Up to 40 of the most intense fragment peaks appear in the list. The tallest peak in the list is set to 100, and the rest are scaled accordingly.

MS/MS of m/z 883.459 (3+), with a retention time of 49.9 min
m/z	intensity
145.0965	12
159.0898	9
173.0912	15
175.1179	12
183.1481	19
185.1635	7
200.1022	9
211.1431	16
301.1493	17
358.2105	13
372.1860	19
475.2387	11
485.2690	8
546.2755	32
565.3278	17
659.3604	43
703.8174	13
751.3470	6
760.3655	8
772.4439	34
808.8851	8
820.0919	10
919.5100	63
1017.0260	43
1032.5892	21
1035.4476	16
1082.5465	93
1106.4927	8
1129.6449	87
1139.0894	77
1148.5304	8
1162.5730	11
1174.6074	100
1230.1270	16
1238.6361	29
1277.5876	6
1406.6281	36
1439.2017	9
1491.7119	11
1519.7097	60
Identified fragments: 175.1179 [y1 +R]; 475.2387 [y3 +NW]; 546.2755 [y4 +A]; 659.3604 [y5 +L]; 772.4439 [y6 +I]; 919.5100 [y7 +F]; 1032.5892 [y8 +L]; 1129.6449 [y9 +P]; 565.3278 [y9++]; 1017.0260 [y16++]; 1082.5465 [y17++ +M]; 1139.0894 [y18++ +L]; 1174.6074 [y19++ +A]; 1238.6361 [y20++ +Q]; 173.0912 [b2 +TA]; 301.1493 [b3 +Q]; 372.1860 [b4 +A]; 485.2690 [b5 +L]; 1277.5876 [b11]; 1406.6281 [b12 +E]; 703.8174 [b12++]; 1519.7097 [b13 +L]; 760.3655 [b13++]; 808.8851 [b14++ +P]; 1230.1270 [y20-NH3++]; 751.3470 [b13-H2O++]; 145.0965 [a2]; 1491.7119 [a13]; 183.1481 [int. LP-CO]; 200.1022 [int. AQ]; 211.1431 [int. LP]; 358.2105 [int. PLF]; 159.0898 [immonium W]
Best hit: TAQALMDFNREELPLFILANWR (99%)
Chemical formula: C121H186N32O33S; Monoisotopic mass: 2647.3581 Da; Share of listed intensity explained: 93%; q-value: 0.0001; Observed mass: 2647.355 Da

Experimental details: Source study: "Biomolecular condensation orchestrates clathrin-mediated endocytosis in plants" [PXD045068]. The biological material was derived from Arabidopsis thaliana. Sample details: strain: PSB-D; material: cell suspension culture. Cleavage enzyme: trypsin. The data come from Q Exactive.